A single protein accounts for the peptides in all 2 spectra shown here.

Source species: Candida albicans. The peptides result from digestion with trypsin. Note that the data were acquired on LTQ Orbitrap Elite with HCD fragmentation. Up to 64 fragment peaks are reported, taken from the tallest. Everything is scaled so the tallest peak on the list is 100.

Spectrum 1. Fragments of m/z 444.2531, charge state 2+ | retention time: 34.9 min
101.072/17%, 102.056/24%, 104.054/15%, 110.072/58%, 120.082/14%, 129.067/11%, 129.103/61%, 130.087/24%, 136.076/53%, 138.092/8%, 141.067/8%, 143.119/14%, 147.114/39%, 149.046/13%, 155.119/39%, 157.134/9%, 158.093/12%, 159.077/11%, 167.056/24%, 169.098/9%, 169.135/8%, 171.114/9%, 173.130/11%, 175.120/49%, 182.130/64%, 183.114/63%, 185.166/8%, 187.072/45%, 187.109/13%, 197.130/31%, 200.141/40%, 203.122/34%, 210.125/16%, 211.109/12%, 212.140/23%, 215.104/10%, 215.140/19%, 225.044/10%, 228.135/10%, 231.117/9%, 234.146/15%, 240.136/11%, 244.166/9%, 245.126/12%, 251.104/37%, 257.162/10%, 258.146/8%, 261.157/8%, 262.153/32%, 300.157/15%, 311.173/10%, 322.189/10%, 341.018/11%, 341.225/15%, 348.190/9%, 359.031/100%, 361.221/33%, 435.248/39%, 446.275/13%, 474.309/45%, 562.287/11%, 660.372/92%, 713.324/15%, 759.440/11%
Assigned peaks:
101.072	a1
102.056	immonium E
158.093	y1-17
175.120	y1
200.141	a2
210.125	b2-18
211.109	b2-17
228.135	b2
245.126	y2-17
257.162	a3
262.153	y2
300.157	internal GEL
361.221	y3
435.248	precursor-18^2
474.309	y4
660.372	y6
759.440	y7
Top candidate: QVGELVSR 99%

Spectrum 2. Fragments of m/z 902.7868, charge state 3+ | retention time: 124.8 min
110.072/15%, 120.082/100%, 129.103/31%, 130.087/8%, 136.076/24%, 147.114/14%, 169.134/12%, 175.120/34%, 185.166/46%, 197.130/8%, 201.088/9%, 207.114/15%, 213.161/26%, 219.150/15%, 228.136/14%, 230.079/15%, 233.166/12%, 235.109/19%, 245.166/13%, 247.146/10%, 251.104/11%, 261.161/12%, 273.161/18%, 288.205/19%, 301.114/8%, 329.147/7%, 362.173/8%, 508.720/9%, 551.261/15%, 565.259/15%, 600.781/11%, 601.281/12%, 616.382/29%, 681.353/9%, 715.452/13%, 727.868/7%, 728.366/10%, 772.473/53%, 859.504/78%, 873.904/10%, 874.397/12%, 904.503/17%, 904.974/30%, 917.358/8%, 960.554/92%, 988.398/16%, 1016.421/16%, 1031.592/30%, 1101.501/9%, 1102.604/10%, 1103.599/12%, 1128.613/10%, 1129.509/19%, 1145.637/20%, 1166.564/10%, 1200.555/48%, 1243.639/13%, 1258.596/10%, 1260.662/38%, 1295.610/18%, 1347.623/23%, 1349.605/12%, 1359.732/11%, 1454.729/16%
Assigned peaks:
110.072	immonium H
120.082	immonium F
136.076	immonium Y
175.120	y1
185.166	a2
213.161	b2
219.150	internal FV-28
228.136	internal LN
230.079	internal DN
247.146	internal FV
288.205	y2
301.114	internal DNA
329.147	internal VDN
362.173	internal FVD
508.720	b8^2
565.259	b9^2
600.781	b10^2
601.281	b10^2 isotope
616.382	y5
715.452	y6
772.473	y7
859.504	y8
873.904	b15^2
960.554	y9
1031.592	y10
1128.613	y11-17
1129.509	b9
1145.637	y11
1200.555	b10
1243.639	y12-17
1260.662	y12
1347.623	b11
1359.732	y13
Top candidate: VLNC(cam)DYHNLAFVDNATSGVNTILR 99%

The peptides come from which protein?
Aminotransferase class V domain-containing protein (CAALFM_C102970WA, A0A1D8PCX5).

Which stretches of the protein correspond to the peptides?
VLNCDYHNLAFVDNATSGVNTILR (76-99), QVGELVSR (313-320).

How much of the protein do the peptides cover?
Covered: 32 of 421 residues = 8%.